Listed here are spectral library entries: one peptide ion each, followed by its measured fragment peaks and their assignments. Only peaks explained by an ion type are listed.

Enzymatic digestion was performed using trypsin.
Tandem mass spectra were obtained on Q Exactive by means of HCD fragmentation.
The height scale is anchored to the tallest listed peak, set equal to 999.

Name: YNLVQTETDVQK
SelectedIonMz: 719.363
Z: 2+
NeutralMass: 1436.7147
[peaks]
101.07;43 (immonium Q)
102.06;51 (immonium E)
129.10;176 (y1-H2O)
130.09;58 (y1-NH3)
136.08;461 (immonium Y)
147.11;207 (y1)
200.14;31 (int. NL-CO)
228.13;50 (int. NL)
250.12;51 (a2)
258.15;43 (y2-NH3)
261.09;52 (b2-NH3)
275.17;50 (y2)
278.11;999 (b2)
327.21;34 (int. NLV)
374.24;56 (y3)
391.20;463 (b3)
489.27;52 (y4)
590.32;94 (y5)
701.34;36 (y6-H2O)
820.41;279 (y7)
930.45;49 (y8-H2O)
948.47;388 (y8)
1047.53;387 (y9)
1160.62;103 (y10)
//
ID confidence: very strong, 99%

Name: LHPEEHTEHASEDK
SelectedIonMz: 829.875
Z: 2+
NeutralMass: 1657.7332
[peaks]
110.07;87 (immonium H)
129.10;18 (y1-H2O)
130.09;15 (y1-NH3)
147.11;29 (y1)
199.11;13 (int. PE-CO)
223.16;243 (a2)
227.10;25 (int. PE)
251.15;999 (b2)
262.14;60 (y2)
356.15;39 (int. PEE)
373.17;14 (y3-H2O)
391.18;20 (y3)
477.25;13 (b4)
478.21;75 (y4)
493.21;20 (int. HPEE)
549.25;53 (y5)
582.75;12 (y10-H2O++)
591.76;35 (y10++)
606.29;19 (b5)
656.28;17 (y11++)
686.31;80 (y6)
695.80;92 (y12-H2O++)
704.80;715 (y12++)
723.29;30 (int. PEEHTE)
743.35;15 (b6)
756.82;31 (b13++)
764.33;62 (y13-H2O++)
773.33;92 (y13++)
815.36;32 (y7)
820.87;29 (prec-H2O++)
821.37;33 (prec-NH3++)
916.40;65 (y8)
973.44;19 (b8)
1035.45;13 (y9-H2O)
1053.46;68 (y9)
1110.51;17 (b9)
1164.50;13 (y10-H2O)
1181.54;17 (b10)
1182.51;61 (y10)
1311.54;26 (y11)
1390.58;70 (y12-H2O)
1408.60;822 (y12)
//
ID confidence: very strong, 99%

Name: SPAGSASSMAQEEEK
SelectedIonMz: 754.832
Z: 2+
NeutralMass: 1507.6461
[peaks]
101.07;68 (immonium Q)
129.10;199 (y1-H2O)
130.09;74 (y1-NH3)
141.10;71 (int. PA-CO)
147.11;210 (y1)
157.10;796 (a2)
169.10;194 (int. PA)
185.09;999 (b2)
226.12;139 (int. PAG)
238.12;271 (b3-H2O)
256.13;521 (b3)
258.11;68 (int. QE)
258.14;121 (y2-H2O)
276.16;197 (y2)
285.16;61 (a4)
295.14;74 (b4-H2O)
313.15;347 (b4)
382.17;138 (b5-H2O)
400.18;209 (b5)
405.20;73 (y3)
453.21;237 (b6-H2O)
471.22;189 (b6)
534.25;233 (y4)
558.25;60 (b7)
645.28;122 (b8)
662.31;163 (y5)
711.31;424 (y14++)
733.34;286 (y6)
745.83;256 (prec-H2O++)
746.33;272 (prec-NH3++)
864.38;229 (y7)
951.41;376 (y8)
1038.44;671 (y9)
1109.48;516 (y10)
1196.51;417 (y11)
1253.53;742 (y12)
1324.57;533 (y13)
//
ID confidence: very strong, 99%

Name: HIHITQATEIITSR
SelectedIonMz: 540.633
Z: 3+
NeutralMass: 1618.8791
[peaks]
101.07;315 (immonium Q)
110.07;939 (immonium H)
175.12;367 (y1)
223.16;251 (a2)
251.15;540 (b2)
292.67;257 (b5-H2O++)
301.68;206 (b5++)
356.70;474 (b6-H2O++)
363.20;608 (y3)
365.71;432 (b6++)
370.20;325 (b3-H2O)
388.21;269 (b3)
401.22;450 (b7++)
442.74;439 (b8-H2O++)
476.28;928 (y4)
507.26;222 (b9-H2O++)
584.33;246 (b5-H2O)
589.37;999 (y5)
718.41;794 (y6)
801.43;232 (b7)
819.45;680 (y7)
890.50;394 (y8)
//
ID confidence: very strong, 99%